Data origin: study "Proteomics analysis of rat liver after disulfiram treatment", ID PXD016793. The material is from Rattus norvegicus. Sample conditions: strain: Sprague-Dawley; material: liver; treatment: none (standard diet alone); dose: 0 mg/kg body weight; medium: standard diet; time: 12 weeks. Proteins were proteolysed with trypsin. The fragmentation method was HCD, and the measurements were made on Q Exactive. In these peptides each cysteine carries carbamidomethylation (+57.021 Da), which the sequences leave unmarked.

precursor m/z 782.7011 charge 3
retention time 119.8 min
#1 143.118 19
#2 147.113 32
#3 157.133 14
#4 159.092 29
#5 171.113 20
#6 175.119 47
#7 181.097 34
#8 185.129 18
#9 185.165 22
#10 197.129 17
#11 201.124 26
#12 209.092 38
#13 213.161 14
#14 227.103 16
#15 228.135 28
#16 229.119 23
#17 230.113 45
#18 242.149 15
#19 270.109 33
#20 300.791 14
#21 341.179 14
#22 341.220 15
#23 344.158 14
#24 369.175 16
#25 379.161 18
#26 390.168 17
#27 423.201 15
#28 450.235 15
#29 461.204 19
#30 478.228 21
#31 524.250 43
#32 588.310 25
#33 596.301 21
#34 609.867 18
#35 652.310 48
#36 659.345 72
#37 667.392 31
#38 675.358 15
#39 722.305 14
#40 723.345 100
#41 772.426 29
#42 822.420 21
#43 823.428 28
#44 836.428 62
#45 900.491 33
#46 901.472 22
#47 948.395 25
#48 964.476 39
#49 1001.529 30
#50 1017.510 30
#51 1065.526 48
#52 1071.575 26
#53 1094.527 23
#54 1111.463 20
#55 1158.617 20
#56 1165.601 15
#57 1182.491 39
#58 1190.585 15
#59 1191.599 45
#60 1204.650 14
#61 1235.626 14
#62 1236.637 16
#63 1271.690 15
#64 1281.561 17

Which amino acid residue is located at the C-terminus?
Arginine, symbol R.

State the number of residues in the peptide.
Residue count: 21.

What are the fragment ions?
ion	m/z
y(1) +R	175.119
y(3) +TM[Oxidation]	423.201
y(4) +T	524.250
y(5) +Q	652.310
y(6) +A	723.345
y(7) +L	836.428
y(8) +Q	964.476
y(9) +T	1065.526
y(11) +AV	1235.626
y(19)²⁺	1094.527
b(4)	379.161
b(5) +V	478.228
b(7) +ED	722.305
b(9) +PE	948.395
b(10) +Y	1111.463
b(11) +A	1182.491
b(12) +V	1281.561
y(5)-CH4SO	588.310
y(6)-CH4SO	659.345
y(7)-CH4SO	772.426
y(8)-CH4SO	900.491
a(5)	450.235
int. PEY	390.168
int. PEYA	461.204
y(11) iso1	1236.637

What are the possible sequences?
ASYGVEDPEYAVTQLAQTTM[Oxidation]R (prob. 99%)

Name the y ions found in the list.
y1, y3, y4, y5, y6, y7, y8, y9, y11 and y19.

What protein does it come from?
Stomatin-like protein 2, mitochondrial (Stoml2, Q4FZT0), residues 115 to 135.

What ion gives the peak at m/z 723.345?
The ion y(6) accounts for m/z 723.345: the last 6 residues (AQTTMR), charge 1+.